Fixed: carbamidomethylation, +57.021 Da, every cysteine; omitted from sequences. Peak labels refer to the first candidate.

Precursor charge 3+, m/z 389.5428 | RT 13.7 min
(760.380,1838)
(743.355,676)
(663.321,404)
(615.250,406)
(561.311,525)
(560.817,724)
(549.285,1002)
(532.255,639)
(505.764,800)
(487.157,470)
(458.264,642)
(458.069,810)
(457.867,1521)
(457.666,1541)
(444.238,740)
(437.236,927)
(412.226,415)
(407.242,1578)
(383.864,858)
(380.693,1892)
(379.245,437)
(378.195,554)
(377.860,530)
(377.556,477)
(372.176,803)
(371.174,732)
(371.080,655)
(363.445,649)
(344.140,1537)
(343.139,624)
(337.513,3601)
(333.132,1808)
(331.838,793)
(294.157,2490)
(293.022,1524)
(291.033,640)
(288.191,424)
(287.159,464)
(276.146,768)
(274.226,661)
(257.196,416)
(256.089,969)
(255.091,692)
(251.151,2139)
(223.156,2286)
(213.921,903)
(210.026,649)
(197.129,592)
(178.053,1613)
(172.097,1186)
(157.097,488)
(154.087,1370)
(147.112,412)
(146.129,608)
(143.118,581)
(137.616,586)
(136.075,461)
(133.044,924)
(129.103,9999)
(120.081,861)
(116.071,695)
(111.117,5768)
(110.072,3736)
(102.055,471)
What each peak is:
ion	m/z
H immonium	110.072
a(2)	129.103
C(cam) immonium	133.044
y(2)(2+)	137.616
y(1)	146.129
b(2)	157.097
int HI-CO	223.156
int HI	251.151
y(2)-NH3	257.196
y(2)	274.226
b(3)-H2O	276.146
b(3)	294.157
y(8)(3+)	337.513
y(6)-NH3(2+)	372.176
a(4)	379.245
y(6)(2+)	380.693
precursor-NH3(3+)	383.864
b(4)	407.242
y(7)(2+)	437.236
y(8)(2+)	505.764
y(4)-NH3	532.255
y(4)	549.285
y(5)	663.321
y(6)-NH3	743.355
y(6)	760.380
Peptide: GVHIPNCDKK-(amid)
Conf.: 99%
Formula: C49H83N17O14S
Error: +3.4 ppm
Backbone bonds with an ion: 7 of 9
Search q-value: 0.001
Source protein: Insulin-like growth factor-binding protein 3 (IGFBP3, P17936)
Protein positions: 234-243
Species: Homo sapiens
Observed mass: 1165.607 Da
Order not fixed by the main ion series: G1-V2, C7-D8

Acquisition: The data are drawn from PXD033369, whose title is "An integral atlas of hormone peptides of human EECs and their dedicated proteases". Sample: Homo sapiens. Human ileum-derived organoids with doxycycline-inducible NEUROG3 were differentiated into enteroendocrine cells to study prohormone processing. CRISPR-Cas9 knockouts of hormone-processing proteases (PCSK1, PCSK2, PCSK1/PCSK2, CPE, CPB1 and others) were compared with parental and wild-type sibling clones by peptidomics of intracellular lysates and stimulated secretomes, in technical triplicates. Lysates: urea lysis, methanol/chloroform peptide extraction; supernatants acidified. Reduction/alkylation, Oasis HLB SPE. Nano-LC C18 (Poroshell 50 cm), 95 min gradient, Orbitrap Exploris 480 DDA, stepped HCD. Sample details: genotype: wild type. The analysis was done without digesting the sample with a protease. These spectra were measured on Orbitrap Exploris 480.